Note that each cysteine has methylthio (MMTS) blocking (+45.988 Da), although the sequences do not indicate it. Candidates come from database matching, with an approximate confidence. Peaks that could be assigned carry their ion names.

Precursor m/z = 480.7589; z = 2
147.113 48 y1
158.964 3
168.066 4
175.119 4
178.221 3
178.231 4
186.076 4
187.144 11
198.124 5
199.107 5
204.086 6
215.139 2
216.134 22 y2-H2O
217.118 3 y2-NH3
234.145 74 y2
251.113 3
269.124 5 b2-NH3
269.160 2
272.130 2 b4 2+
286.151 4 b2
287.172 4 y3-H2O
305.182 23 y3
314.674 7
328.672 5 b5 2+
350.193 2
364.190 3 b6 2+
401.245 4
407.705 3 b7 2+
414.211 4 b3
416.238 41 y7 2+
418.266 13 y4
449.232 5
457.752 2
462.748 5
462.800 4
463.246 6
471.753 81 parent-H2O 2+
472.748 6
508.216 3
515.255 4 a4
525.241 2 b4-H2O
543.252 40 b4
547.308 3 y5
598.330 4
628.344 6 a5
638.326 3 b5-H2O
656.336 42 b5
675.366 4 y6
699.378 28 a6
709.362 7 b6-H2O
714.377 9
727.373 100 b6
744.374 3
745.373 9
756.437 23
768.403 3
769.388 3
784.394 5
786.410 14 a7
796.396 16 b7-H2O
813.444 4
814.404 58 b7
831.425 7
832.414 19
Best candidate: ERQELASK
Match probability: 99%
Other possibilities: none in contention
Formula: C39H69N13O15; Calculated monoisotopic mass: 959.5036 Da; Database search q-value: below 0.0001; Neutral mass: 959.503 Da; Order taken from the database: none

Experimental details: The sample was sourced from Mus musculus. The study asks how Fgf/Erk signalling inhibition in mouse trophoblast stem cells turns the repressor Erf into a partner of the NCoR1/2 co-repressor complex to drive differentiation. Flag-tagged Erf or Tbl1x was pulled down from nuclear extracts of PD0325901-treated cells and interactors were identified by mass spectrometry. These two runs are Tbl1x-3xFlag pull-downs after PD treatment. Conditions of this sample: strain: TSGFP trophoblast stem cell line; material: trophoblast stem cells; genotype: Tbl1x-3xFlag overexpression; treatment: PD0325901; dose: 3 µM; extract: anti-FLAG co-immunoprecipitation of nuclear extract, on-bead digest; method: Orbitrap Fusion Lumos. Enzyme: trypsin. The peptide ions were fragmented by HCD.